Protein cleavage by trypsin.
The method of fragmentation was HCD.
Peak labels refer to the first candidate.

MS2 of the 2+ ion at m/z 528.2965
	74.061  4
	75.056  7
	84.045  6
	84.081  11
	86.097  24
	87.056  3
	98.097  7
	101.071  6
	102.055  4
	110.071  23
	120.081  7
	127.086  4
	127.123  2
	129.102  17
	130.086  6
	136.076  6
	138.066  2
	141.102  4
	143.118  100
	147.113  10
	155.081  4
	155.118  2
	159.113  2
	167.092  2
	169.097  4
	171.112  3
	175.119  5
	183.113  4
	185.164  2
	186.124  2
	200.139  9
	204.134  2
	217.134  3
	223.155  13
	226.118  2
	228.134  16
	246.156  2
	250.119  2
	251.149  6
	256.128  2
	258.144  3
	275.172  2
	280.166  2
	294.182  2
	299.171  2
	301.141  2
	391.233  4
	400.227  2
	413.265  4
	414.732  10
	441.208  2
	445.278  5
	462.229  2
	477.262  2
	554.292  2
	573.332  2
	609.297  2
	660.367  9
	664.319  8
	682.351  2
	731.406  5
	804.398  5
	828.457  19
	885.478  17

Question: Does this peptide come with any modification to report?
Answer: Yes, carbamidomethylation on the N-terminus.

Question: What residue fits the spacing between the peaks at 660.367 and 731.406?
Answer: A gap of 71.039 fits alanine (A), residue mass 71.037.

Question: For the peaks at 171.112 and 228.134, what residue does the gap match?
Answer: With a residue mass of 57.021, glycine (G) matches the gap of 57.022.

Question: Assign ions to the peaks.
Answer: y1 at 147.113 | y2 at 275.172 | y4 at 445.278 | y5 at 573.332 | y6 at 660.367 | y7 at 731.406 | y8 at 828.457 | y8^2+ at 414.732 | y9 at 885.478 | b1 at 171.112 | b2 at 228.134 | y1-18 at 129.102 | y1-17 at 130.086 | y2-17 at 258.144 | a1 at 143.118 | a2 at 200.139 | internal GP-28 at 127.086 | internal PA-28 at 141.102 | internal GP at 155.081 | internal PA at 169.097 | internal GPA at 226.118 | internal PAS at 256.128 | internal QGL at 299.171 | internal PASQG at 441.208 | internal PASQGL at 554.292 | imm(Q-17) at 84.045 | imm(K-17) at 84.081 | imm(L/I) at 86.097 | imm(Q) at 101.071

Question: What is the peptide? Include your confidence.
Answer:
1. (cam)-IGPASQGLQK (85%)

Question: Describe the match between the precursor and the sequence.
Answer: The m/z should be 528.2958 in theory, so the error is +1.3 ppm.

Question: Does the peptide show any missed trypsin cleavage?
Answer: None present.

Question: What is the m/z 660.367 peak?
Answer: m/z 660.367 is y6: the last 6 residues (SQGLQK), charge 1+.

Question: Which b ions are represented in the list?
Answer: b1 and b2.